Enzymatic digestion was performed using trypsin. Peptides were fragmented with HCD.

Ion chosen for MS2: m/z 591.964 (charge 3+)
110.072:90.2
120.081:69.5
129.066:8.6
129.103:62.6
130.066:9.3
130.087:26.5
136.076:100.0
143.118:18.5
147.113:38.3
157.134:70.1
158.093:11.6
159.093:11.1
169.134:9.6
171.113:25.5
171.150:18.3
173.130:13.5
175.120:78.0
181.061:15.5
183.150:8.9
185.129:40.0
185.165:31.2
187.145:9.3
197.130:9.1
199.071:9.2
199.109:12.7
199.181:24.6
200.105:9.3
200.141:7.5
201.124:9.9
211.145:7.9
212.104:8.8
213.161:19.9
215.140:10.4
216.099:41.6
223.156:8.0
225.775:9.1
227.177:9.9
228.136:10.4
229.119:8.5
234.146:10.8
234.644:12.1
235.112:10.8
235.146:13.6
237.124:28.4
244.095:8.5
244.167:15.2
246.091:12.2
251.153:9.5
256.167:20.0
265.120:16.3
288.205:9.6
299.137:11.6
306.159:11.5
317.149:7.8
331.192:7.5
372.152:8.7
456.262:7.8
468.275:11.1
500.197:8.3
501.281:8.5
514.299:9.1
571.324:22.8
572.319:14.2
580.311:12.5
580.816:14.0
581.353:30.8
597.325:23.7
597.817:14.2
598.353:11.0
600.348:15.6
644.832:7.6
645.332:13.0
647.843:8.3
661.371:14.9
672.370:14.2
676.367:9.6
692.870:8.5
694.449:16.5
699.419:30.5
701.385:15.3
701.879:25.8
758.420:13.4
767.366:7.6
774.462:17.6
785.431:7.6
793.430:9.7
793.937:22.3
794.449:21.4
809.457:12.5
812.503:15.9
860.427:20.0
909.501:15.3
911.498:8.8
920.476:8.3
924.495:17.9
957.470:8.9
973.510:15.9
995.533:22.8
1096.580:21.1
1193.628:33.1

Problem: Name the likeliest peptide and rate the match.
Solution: SQTYTPTADDIGHVLR
Conf.: firm, 99%

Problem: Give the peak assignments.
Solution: {"110.072": "immonium H", "136.076": "immonium Y", "158.093": "y1-NH3", "175.120": "y1", "199.071": "b2-NH3", "216.099": "b2", "288.205": "y2", "299.137": "b3-H2O", "317.149": "b3", "581.353": "y5", "597.325": "y11++", "647.843": "y12++", "694.449": "y6", "809.457": "y7", "924.495": "y8", "995.533": "y9", "1096.580": "y10", "1193.628": "y11"}